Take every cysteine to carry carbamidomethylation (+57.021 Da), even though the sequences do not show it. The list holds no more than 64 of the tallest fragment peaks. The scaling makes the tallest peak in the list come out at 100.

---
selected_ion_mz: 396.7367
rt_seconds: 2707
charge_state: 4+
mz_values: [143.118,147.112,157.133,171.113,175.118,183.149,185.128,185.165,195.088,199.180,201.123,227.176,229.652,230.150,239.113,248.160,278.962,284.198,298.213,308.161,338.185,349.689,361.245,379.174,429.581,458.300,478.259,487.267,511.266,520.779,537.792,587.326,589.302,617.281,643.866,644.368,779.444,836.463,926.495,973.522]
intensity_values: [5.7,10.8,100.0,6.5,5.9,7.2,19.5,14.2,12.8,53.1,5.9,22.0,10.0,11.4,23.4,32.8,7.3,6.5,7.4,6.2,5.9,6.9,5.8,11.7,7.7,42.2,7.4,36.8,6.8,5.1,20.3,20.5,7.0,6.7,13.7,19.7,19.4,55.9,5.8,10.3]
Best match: AILLVTHGPSHPITK
Probability correct: 99%
Other candidates: n/a
Modifications: none | Precursor error: -1.1 ppm | Share of listed intensity explained: 86% | Bond coverage: 11 of 14 | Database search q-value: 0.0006 | From protein: Histone-lysine N-methyltransferase Smyd1 (Smyd1, P97443) | Taxon: Mus musculus | Measured neutral mass: 1582.918 Da | Specificity: one end was not made by the enzyme | Order not shown by the fragments: A1-I2, P9-H11
Explained peaks:
m/z 147.112: y1
m/z 157.133: a2
m/z 185.128: b2
m/z 195.088: internal HG
m/z 199.180: internal IL-CO
m/z 201.123: internal VT
m/z 227.176: internal IL
m/z 229.652: y4^2+
m/z 230.150: y2-H2O
m/z 239.113: internal TH
m/z 248.160: y2
m/z 298.213: b3
m/z 338.185: internal VTH
m/z 361.245: y3
m/z 379.174: internal HGPS
m/z 429.581: y12^3+
m/z 458.300: y4
m/z 478.259: y9-H2O^2+
m/z 487.267: y9^2+
m/z 537.792: y10^2+
m/z 587.326: y11^2+
m/z 643.866: y12^2+
m/z 644.368: y12^2+ 13C
m/z 779.444: y7
m/z 836.463: y8
m/z 973.522: y9

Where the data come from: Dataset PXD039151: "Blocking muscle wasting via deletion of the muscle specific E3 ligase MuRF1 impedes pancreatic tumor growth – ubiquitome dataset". Taxonomy: Mus musculus. The digestion used trypsin. Instrument = Orbitrap Fusion Lumos; fragmentation = HCD.